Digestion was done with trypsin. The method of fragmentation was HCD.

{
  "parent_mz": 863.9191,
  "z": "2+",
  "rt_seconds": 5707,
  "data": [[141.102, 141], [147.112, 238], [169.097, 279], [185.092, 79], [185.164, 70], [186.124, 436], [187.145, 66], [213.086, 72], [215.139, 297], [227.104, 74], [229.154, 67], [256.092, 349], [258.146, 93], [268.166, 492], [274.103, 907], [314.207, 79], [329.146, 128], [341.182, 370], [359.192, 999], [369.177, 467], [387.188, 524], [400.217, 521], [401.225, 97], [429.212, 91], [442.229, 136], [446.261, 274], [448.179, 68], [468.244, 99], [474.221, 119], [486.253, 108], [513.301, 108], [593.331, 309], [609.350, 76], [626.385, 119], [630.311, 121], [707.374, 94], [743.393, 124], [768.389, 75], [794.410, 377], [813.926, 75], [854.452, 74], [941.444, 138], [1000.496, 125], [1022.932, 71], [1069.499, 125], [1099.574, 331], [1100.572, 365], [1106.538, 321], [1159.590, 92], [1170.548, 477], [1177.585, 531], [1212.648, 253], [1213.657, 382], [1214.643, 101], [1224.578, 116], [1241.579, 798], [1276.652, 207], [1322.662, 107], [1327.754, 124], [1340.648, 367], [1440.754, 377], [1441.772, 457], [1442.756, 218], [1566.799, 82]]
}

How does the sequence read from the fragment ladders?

The 2+ precursor ion, m/z 863.9191, has neutral mass 1725.824 Da.

y ions: C-terminus first, starting mass water plus a proton (19.018):
y1 147.112: +128.094 = K
y(n) 446.261: +299.149 = a gap (could be L/I + W, in either order)
y(n) 593.331: +147.070 = F
y(n) 707.374: +114.043 = N
y(n) 794.410: +87.036 = S
y(n) 941.444: +147.034 = M(+15.99)
y(n) 1069.499: +128.055 = Q
y(n) 1170.548: +101.049 = T
y(n) 1241.579: +71.031 = A
y(n) 1340.648: +99.069 = V
Intact peptide (MH+) less the final y ion: 386.18 = an unresolved gap

The b ladder begins at 1.007 (a proton) and is read from the N-terminus:
b(n) 274.103: +273.096 = a gap (could be C(+57.02) + L/I, or S + W, in either order)
b(n) 387.188: +113.085 = L/I
b(n) 486.253: +99.065 = V

Combined: [273.096]LVATQM[+15.9949]SNF[299.149]K. These steps give only the mass of each gap. I and L are not distinguished.

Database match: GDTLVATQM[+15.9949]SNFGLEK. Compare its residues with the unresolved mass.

Gap 273.096 -> GDT (273.096)
Gap 299.149 -> GLE (299.148)
The whole peptide comes to 1725.824 Da, against 1725.824 measured.

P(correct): 99%
Assignments:
m/z 147.112: y1+
m/z 256.092: b3-H2O+
m/z 258.146: y2-H2O+
m/z 274.103: b3+
m/z 314.207: int TLV
m/z 359.192: a4+
m/z 369.177: b4-H2O+
m/z 387.188: b4+
m/z 400.217: int VATQ
m/z 446.261: y4+
m/z 468.244: b5-H2O+
m/z 486.253: b5+
m/z 593.331: y5+
m/z 707.374: y6+
m/z 768.389: b8-H2O+
m/z 794.410: y7+
m/z 941.444: y8+
m/z 1069.499: y9+
m/z 1170.548: y10+
m/z 1177.585: y11-CH4SO+
m/z 1241.579: y11+
m/z 1276.652: y12-CH4SO+
m/z 1340.648: y12+